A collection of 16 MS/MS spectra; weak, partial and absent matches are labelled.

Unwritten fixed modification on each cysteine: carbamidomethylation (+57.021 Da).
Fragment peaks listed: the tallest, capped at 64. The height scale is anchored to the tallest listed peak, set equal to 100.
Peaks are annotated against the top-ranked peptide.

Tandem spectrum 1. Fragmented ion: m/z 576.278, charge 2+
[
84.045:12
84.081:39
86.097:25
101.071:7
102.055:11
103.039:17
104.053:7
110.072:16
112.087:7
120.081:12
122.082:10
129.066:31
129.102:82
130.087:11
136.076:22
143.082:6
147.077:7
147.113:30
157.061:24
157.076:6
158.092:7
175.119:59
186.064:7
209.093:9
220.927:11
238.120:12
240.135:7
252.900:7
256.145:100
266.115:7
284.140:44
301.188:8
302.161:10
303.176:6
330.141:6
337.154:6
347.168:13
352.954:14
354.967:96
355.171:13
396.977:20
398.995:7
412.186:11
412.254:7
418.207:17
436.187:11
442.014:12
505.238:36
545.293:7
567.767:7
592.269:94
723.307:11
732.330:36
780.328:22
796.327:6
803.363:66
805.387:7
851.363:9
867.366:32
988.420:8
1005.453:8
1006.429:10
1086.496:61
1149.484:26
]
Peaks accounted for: y1 (147.113), y3 (436.187), y5 (592.269), y8 (805.387), b2 (347.168), b3 (418.207), b9 (1005.453), y1-H2O (129.102), y1-NH3 (130.087), y9-NH3 (1006.429), b2-NH3 (330.141), b9-NH3 (988.420), precursor-NH3++ (567.767), immonium E-H2O (84.045), immonium K-NH3 (84.081), immonium E (102.055)
Interpretation: KW(diox)AAAGVCEK (fairly high, 85%); something else (very low, 15%)
Chemical formula: C49H78N14O16S
From protein: Large ribosomal subunit protein eL14B (RPL14B, P38754)
Stretches of unproven order: K1-W2, G6-V7, C8-E9

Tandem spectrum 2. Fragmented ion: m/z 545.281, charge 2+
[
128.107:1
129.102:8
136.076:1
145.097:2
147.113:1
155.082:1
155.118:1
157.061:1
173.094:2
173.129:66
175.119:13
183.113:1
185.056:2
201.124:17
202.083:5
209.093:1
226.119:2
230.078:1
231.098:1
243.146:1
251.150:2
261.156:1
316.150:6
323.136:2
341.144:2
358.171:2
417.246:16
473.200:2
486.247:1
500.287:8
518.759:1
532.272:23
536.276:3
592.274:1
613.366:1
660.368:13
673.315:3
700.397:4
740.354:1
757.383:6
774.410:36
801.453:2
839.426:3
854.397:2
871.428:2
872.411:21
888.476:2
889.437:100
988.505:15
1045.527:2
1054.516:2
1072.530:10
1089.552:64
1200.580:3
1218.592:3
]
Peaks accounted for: y1 (175.119), y3 (417.246), y4 (532.272), y5 (660.368), y6 (774.410), y7 (889.437), y8 (988.505), b2 (201.124), b3 (316.150), b6 (673.315), y6-NH3 (757.383), y7-H2O (871.428), y7-NH3 (872.411), y8-NH3++ (486.247), b2-H2O (183.113), a2 (173.129), precursor-H2O++ (536.276), precursor (1089.552), int. DN-CO (202.083), int. DN (230.078), int. NK (243.146), int. DNK (358.171), int. DNKD (473.200)
Interpretation: TVDNKDIER (high, 99%)
Chemical formula: C44H76N14O18
Peptide ends: one end was not made by the enzyme
Stretches of unproven order: I7-E8

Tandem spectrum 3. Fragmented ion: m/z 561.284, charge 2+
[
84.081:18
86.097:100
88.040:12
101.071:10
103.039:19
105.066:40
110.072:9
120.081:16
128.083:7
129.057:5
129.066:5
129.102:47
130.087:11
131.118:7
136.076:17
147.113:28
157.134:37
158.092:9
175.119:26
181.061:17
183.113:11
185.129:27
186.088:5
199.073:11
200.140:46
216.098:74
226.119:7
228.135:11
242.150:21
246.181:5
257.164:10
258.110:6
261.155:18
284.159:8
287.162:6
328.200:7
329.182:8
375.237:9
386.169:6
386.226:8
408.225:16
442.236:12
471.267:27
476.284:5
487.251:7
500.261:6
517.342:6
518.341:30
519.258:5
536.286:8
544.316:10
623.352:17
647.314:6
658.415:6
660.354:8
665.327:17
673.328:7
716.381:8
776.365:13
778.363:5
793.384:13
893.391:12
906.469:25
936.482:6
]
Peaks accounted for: y1 (147.113), y2 (261.155), y3 (408.225), y4 (536.286), y5 (665.327), y6 (793.384), y7 (906.469), b2 (216.098), b3 (329.182), y1-H2O (129.102), y1-NH3 (130.087), y4-NH3 (519.258), y5-H2O (647.314), y6-NH3 (776.365), b2-NH3 (199.073), int. QEQ (386.169), immonium K-NH3 (84.081), immonium L/I (86.097), immonium Q (101.071), immonium F (120.081)
Interpretation: SQLQEQFNK (high, 99%)
Chemical formula: C48H76N14O17
From protein: Fatty acid synthase subunit beta (FAS1, P07149)
Peptide ends: one end was not made by the enzyme
Stretches of unproven order: S1-Q2

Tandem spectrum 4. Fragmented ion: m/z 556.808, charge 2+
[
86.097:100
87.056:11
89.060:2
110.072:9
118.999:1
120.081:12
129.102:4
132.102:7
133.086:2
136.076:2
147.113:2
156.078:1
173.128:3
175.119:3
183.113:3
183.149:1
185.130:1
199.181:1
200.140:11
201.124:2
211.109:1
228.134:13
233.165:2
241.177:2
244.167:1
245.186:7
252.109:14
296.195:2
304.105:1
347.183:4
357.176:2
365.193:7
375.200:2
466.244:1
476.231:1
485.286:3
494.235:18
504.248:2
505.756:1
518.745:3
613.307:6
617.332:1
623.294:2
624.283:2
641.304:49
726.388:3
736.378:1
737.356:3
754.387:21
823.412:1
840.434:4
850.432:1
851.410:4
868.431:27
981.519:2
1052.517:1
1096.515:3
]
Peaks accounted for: y1 (132.102), y2 (245.186), b2 (252.109), b3 (365.193), b4 (494.235), b5 (641.304), b6 (754.387), b7 (868.431), b8 (981.519), b3-H2O (347.183), b5-H2O (623.294), b5-NH3 (624.283), b6-H2O (736.378), b6-NH3 (737.356), b7-NH3 (851.410), a4 (466.244), a5 (613.307), a6 (726.388), a7 (840.434), int. NL-CO (200.140), int. NL (228.134), int. NLE (357.176), int. FIN (375.200), int. NLEF (504.248), immonium L/I (86.097), immonium N (87.056), immonium H (110.072), immonium F (120.081)
Interpretation: HNLEFINIL (high, 99%)
Chemical formula: C52H81N13O14
From protein: Valine--tRNA ligase, mitochondrial (VAS1, P07806)
Peptide ends: one end was not made by the enzyme
Stretches of unproven order: H1-N2

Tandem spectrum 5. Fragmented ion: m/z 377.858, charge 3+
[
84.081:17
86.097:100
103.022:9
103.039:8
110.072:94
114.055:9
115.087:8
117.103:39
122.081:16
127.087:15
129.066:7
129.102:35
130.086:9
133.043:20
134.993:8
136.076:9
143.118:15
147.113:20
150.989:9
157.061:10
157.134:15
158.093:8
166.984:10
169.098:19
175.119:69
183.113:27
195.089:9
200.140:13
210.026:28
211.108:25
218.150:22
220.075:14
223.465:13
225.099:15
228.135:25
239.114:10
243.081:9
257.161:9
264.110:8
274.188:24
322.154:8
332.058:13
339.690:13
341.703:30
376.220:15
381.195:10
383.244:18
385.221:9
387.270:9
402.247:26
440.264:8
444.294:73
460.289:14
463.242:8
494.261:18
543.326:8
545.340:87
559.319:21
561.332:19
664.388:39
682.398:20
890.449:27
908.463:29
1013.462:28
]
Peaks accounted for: none made
Interpretation: no reliable match

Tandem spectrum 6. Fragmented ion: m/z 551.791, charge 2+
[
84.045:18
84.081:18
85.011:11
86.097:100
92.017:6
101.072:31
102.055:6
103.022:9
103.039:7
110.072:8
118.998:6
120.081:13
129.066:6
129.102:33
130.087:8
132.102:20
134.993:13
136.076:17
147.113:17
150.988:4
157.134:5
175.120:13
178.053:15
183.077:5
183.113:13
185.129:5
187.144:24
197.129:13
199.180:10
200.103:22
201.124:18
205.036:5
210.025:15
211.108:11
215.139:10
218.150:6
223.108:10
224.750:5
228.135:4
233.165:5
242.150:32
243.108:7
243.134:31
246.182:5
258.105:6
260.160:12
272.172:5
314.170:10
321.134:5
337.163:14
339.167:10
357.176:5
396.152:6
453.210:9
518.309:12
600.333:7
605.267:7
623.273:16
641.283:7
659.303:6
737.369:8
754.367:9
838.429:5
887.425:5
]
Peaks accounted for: y1 (132.102), y2 (260.160), b3 (357.176), b6 (659.303), y2-H2O (242.150), y2-NH3 (243.134), y3-NH3 (314.170), b2-H2O (211.108), b3-H2O (339.167), b4-H2O (453.210), b6-H2O (641.283), b7-H2O (754.367), a1 (102.055), a2 (201.124), immonium E-H2O (84.045), immonium L/I (86.097), immonium Q (101.072)
Interpretation: EVQNSTLAQL (fairly high, 85%); something else (very low, 15%)
Chemical formula: C46H79N13O18
From protein: Small ribosomal subunit protein eS1B (RPS1B, P23248)
Peptide ends: one end was not made by the enzyme
Stretches of unproven order: E1-Q3, N4-T6, L7-A8

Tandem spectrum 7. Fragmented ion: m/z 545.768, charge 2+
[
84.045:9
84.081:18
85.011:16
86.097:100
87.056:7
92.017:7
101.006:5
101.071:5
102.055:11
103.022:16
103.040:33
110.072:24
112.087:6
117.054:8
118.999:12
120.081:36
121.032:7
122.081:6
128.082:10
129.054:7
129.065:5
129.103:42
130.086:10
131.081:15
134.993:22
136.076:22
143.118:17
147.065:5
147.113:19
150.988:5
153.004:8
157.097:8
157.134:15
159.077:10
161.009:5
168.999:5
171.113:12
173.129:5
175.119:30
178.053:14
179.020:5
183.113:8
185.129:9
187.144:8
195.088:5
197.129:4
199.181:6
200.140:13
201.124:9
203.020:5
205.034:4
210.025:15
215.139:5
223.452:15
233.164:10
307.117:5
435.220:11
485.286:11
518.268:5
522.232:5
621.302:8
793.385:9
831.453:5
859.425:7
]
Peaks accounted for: none made
Interpretation: not identified

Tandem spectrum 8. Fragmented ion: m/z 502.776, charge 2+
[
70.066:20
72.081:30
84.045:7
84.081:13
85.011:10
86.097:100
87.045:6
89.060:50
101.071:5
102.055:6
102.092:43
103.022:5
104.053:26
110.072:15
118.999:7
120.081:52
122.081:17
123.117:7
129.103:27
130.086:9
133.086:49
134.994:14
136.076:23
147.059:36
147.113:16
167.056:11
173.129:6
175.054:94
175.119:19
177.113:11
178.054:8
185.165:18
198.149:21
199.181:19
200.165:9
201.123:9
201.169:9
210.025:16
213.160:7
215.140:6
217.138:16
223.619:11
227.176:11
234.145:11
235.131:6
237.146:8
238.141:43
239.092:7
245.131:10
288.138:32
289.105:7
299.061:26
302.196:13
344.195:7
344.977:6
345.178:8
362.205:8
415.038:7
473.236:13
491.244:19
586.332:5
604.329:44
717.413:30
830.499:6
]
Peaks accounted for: y1 (147.113), y2 (234.145), y3 (362.205), y4 (491.244), y5 (604.329), y6 (717.413), y7 (830.499), b1 (175.054), b2 (288.138), y1-H2O (129.103), y1-NH3 (130.086), y3-H2O (344.195), y3-NH3 (345.178), y4-H2O (473.236), a1 (147.059), immonium E-H2O (84.045), immonium K-NH3 (84.081), immonium L/I (86.097), immonium Q (101.071), immonium E (102.055), immonium M (104.053)
Interpretation: (carb)-MLIIEQSK (fairly high, 90%)
Chemical formula: C43H77N11O14S
From protein: T-complex protein 1 subunit epsilon (CCT5, P40413)
Stretches of unproven order: none

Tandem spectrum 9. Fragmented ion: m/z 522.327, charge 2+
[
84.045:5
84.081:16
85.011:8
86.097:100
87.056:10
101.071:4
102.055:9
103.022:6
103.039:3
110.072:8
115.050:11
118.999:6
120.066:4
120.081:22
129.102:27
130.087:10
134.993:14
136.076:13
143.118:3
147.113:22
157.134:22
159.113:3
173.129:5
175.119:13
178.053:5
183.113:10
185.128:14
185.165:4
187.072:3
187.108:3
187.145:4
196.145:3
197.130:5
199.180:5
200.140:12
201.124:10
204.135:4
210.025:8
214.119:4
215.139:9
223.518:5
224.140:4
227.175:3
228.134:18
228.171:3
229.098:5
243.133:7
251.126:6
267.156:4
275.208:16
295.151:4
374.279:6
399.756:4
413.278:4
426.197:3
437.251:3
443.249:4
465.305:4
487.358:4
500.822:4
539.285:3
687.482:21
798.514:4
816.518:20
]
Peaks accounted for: y1 (147.113), y2 (275.208), y3 (374.279), y4 (487.358), y6 (687.482), y7 (816.518), y8++ (465.305), b1 (115.050), b2 (228.134), y1-H2O (129.102), y1-NH3 (130.087), y7-H2O (798.514), y7-H2O++ (399.756), b4-H2O (426.197), b5-H2O (539.285), a1 (87.056), a2 (200.140), int. SI-CO (173.129), int. SI-H2O (183.113), int. IL-CO (199.180), int. SI (201.124), int. LE-CO (215.139), int. IL (227.175), int. VK (228.171), int. LE (243.133), int. SILV (413.278), int. LESI (443.249), immonium E-H2O (84.045), immonium K-NH3 (84.081), immonium L/I (86.097), immonium E (102.055)
Interpretation: (carb)-ALESILVKK (fairly high, 85%); something else (very low, 15%)
Chemical formula: C47H86N12O14
From protein: V-type proton ATPase subunit H (VMA13, P41807)
Stretches of unproven order: S4-I5

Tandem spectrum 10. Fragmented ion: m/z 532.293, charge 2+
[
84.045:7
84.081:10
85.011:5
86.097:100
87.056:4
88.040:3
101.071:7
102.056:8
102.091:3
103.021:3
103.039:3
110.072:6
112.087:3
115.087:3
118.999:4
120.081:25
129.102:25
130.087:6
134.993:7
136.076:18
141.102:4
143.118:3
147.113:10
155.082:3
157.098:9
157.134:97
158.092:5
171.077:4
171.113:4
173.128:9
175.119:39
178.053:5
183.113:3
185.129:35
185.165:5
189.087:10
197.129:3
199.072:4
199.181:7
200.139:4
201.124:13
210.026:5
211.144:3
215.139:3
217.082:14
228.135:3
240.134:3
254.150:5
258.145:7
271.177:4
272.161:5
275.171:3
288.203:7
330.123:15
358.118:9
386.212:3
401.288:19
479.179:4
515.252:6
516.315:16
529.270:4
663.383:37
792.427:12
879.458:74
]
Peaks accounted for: y1 (175.119), y2 (288.203), y3 (401.288), y4 (516.315), y5 (663.383), y6 (792.427), y7 (879.458), b2 (185.129), b3 (272.161), y1-NH3 (158.092), y2-NH3 (271.177), b3-H2O (254.150), a2 (157.134), int. LS-CO (173.128), int. LS-H2O (183.113), int. SE-CO (189.087), int. SE-H2O (199.072), int. LS (201.124), int. SE (217.082), int. SEFD (479.179), immonium E-H2O (84.045), immonium L/I (86.097), immonium D (88.040), immonium E (102.056), immonium R-NH3 (112.087), immonium F (120.081)
Interpretation: ALSEFDIIR (high, 99%)
Chemical formula: C48H78N12O15
From protein: eIF-2-alpha kinase activator GCN1 (GCN1, P33892)
Peptide ends: one end was not made by the enzyme
Stretches of unproven order: A1-L2

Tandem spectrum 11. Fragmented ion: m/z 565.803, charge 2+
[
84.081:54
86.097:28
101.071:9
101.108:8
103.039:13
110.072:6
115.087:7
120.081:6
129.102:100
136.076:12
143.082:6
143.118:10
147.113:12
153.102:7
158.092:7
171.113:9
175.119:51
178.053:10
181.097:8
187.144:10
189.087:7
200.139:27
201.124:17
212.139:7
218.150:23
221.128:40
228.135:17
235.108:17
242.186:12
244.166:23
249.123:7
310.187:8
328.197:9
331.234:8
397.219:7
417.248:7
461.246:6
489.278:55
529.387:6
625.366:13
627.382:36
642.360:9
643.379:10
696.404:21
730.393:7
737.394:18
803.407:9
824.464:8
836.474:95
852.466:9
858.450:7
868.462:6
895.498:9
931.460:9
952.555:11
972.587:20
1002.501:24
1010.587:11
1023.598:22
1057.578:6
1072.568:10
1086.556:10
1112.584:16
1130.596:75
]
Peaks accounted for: y1 (175.119), y3 (417.248), y5 (643.379), y6 (803.407), y7 (931.460), y8 (1002.501), b2 (200.139), b3 (328.197), y1-NH3 (158.092), y5-H2O (625.366), b3-H2O (310.187), a1 (101.108), precursor (1130.596), immonium K-NH3 (84.081), immonium L/I (86.097), immonium Q (101.071)
Interpretation: KAQCP(ox)IIER (medium, 75%); something else (very low, 25%)

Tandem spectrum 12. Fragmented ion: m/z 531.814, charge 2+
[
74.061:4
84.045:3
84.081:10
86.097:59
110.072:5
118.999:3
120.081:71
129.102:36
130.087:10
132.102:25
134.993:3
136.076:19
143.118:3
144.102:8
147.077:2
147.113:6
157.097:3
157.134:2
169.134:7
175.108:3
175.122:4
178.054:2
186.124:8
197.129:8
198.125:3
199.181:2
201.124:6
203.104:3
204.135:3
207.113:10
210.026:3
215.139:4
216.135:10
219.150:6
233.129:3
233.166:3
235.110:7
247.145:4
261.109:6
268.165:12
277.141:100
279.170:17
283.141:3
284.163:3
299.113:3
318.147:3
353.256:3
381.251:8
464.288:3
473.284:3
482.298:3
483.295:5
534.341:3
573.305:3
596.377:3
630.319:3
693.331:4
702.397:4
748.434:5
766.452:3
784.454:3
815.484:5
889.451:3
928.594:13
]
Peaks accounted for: y1 (132.102), y2 (279.170), b2 (216.135), b5 (483.295), b6 (596.377), b8 (784.454), b2-H2O (198.125), b8-H2O (766.452), int. PVA (268.165), int. PVAL (381.251), int. PVALT (482.298), immonium T (74.061), immonium K-NH3 (84.081), immonium L/I (86.097), immonium F (120.081)
Interpretation: SKPVALTSFL (medium, 70%); something else (very low, 30%)

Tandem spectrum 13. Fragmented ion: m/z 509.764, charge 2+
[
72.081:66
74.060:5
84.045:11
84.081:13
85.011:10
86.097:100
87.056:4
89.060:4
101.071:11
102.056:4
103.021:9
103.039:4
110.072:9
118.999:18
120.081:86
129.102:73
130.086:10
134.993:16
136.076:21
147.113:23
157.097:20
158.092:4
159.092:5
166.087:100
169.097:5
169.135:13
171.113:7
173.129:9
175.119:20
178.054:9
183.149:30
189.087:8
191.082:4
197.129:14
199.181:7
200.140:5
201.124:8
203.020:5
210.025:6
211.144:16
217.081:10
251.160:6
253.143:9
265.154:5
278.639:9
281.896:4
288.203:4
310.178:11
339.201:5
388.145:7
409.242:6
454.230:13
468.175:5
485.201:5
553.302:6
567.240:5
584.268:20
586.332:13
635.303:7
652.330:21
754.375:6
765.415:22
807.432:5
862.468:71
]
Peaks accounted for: y1 (166.087), y2 (265.154), b2 (217.081), b4 (388.145), b5 (485.201), b6 (584.268), b8 (754.375), b5-NH3 (468.175), b6-NH3 (567.240), a2 (189.087), immonium V (72.081), immonium E-H2O (84.045), immonium L/I (86.097), immonium N (87.056), immonium E (102.056), immonium F (120.081)
Interpretation: SEGNPVIGVF (high, 99%)
Chemical formula: C46H71N11O15
From protein: Fatty acid synthase subunit alpha (FAS2, P19097)
Peptide ends: one end was not made by the enzyme
Stretches of unproven order: S1-E2, G3-N4, I7-G8

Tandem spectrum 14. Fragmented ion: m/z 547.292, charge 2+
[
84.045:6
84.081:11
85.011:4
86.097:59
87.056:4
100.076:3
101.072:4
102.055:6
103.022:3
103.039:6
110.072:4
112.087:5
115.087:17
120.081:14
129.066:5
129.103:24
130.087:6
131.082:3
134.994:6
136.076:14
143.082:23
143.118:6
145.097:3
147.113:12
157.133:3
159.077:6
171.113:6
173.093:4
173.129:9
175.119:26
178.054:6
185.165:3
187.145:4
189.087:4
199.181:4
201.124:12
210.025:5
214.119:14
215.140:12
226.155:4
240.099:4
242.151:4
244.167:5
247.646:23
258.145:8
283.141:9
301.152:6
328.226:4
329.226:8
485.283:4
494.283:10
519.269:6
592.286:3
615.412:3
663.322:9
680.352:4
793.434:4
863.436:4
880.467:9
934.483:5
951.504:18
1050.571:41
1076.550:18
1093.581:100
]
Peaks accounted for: y1 (175.119), y3 (494.283), y5 (680.352), y6 (793.434), y7 (880.467), y8 (951.504), b1 (143.082), b2 (214.119), b3 (301.152), y4-NH3 (592.286), y5-NH3 (663.322), y7-NH3 (863.436), y8-NH3 (934.483), b3-H2O (283.141), a1 (115.087), precursor (1093.581), immonium L/I (86.097), immonium R-NH3 (112.087), immonium Y (136.076)
Interpretation: (carb)-VASLADYRR (fairly high, 85%); something else (very low, 15%)
Chemical formula: C46H76N16O15
From protein: Nucleolar protein 56 (NOP56, Q12460)
Stretches of unproven order: A5-D6, Y7-R8

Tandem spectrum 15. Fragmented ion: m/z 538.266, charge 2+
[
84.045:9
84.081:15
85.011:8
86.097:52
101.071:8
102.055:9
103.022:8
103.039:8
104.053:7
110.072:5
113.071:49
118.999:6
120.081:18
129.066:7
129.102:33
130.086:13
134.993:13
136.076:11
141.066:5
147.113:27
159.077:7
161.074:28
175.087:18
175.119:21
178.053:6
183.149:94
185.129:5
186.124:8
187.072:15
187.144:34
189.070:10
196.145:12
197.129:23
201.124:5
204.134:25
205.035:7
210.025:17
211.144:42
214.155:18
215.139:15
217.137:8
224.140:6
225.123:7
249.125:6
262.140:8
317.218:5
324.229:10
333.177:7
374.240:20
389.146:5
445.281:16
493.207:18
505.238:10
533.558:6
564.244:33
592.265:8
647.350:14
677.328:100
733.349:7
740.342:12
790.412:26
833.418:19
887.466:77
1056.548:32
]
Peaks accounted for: y1 (147.113), y2 (262.140), y3 (333.177), y4 (493.207), y5 (564.244), y6 (677.328), y7 (790.412), y8 (887.466), b2 (189.070), y1-H2O (129.102), y1-NH3 (130.086), a2 (161.074), int. PIL (324.229), immonium K-NH3 (84.081), immonium L/I (86.097), immonium M (104.053)
Interpretation: GMPILACADK (high, 99%)
Chemical formula: C45H78N12O14S2
From protein: Leucine--tRNA ligase, cytoplasmic (CDC60, P26637)
Peptide ends: one end was not made by the enzyme
Stretches of unproven order: G1-M2

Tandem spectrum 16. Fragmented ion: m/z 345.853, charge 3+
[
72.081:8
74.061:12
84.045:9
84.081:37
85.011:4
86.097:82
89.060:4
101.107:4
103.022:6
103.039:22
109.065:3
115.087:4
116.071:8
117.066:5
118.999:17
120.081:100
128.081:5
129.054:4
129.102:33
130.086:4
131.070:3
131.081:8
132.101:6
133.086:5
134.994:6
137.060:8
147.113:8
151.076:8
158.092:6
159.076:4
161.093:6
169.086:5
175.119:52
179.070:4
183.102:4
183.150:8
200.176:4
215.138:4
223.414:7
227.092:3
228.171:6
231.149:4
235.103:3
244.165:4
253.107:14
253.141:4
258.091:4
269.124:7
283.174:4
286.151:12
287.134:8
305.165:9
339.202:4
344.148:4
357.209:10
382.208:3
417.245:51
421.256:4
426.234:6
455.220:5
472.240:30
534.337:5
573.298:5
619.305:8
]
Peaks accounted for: y1 (175.119), y3 (417.245), b2 (228.171), b3 (357.209), b4 (472.240), b5 (619.305), y1-NH3 (158.092), y2-H2O (286.151), y2-NH3 (287.134), b3-H2O (339.202), a1 (101.107), a2 (200.176), int. VED (344.148), immonium V (72.081), immonium E-H2O (84.045), immonium K-NH3 (84.081), immonium L/I (86.097), immonium F (120.081)
Interpretation: KVEDFLER (fairly high, 95%)
Chemical formula: C46H74N12O15
Peptide ends: one end was not made by the enzyme
Stretches of unproven order: K1-V2, L6-E7

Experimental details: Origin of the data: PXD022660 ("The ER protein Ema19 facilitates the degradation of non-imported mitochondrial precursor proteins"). The study's record names Chlamydomonas reinhardtii and Saccharomyces cerevisiae. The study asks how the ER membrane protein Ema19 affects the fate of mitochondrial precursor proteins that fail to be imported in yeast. Proteins were cut into peptides with trypsin. MS/MS acquired on Q Exactive HF. Peaks come from MaxQuant's processed lists, in which most multiply charged fragments are given as 1+.